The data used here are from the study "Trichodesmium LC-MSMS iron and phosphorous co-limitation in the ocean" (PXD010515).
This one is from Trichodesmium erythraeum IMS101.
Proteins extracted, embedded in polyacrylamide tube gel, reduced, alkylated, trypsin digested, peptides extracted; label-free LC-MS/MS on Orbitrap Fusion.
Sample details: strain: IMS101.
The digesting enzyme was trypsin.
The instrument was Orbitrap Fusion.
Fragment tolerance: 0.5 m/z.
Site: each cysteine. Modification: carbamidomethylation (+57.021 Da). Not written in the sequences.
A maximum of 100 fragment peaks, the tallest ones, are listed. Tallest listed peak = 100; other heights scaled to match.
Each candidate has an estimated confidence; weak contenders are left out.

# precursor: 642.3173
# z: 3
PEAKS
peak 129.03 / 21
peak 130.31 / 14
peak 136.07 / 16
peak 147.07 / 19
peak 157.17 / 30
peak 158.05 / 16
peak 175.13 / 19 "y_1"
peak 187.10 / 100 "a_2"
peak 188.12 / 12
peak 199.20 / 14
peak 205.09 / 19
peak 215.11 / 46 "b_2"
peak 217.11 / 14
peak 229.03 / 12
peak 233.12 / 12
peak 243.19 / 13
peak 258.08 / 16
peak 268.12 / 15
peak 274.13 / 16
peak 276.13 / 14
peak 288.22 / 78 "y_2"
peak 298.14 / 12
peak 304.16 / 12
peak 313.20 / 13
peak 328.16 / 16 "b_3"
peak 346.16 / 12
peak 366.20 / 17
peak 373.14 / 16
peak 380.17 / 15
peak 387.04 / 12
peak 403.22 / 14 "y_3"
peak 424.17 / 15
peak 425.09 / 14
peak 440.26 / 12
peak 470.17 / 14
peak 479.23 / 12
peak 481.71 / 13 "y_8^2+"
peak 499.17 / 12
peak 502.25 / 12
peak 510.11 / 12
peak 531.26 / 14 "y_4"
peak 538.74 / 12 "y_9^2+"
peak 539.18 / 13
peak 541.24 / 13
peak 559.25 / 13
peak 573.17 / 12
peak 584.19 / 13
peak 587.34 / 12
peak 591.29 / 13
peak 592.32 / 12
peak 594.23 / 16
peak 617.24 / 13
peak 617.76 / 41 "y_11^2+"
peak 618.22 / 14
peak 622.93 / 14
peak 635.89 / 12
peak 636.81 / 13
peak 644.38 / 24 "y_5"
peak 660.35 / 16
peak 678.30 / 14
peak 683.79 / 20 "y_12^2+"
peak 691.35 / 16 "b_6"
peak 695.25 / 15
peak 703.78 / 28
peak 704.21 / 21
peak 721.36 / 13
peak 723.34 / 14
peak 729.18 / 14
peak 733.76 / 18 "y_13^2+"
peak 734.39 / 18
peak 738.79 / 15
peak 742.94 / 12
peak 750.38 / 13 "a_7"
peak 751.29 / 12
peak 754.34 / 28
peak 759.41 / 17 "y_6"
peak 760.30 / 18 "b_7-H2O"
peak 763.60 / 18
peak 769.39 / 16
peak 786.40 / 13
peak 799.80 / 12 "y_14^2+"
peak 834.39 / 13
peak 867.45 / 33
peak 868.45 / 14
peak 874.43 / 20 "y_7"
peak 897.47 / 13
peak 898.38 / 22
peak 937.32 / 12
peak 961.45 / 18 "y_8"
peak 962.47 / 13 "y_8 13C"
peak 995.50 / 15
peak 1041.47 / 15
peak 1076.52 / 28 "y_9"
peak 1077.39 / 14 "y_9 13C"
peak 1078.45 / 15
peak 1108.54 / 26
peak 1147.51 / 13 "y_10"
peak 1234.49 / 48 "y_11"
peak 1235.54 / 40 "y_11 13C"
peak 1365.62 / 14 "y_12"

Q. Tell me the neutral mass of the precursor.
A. 1923.930 Da, i.e. (m/z − 1.00728) × 3.

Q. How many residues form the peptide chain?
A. Length: 17 residues.

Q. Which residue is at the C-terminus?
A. Arginine, i.e. R.

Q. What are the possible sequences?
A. TIIMTMSADSDDIKDLR (prob. 99%)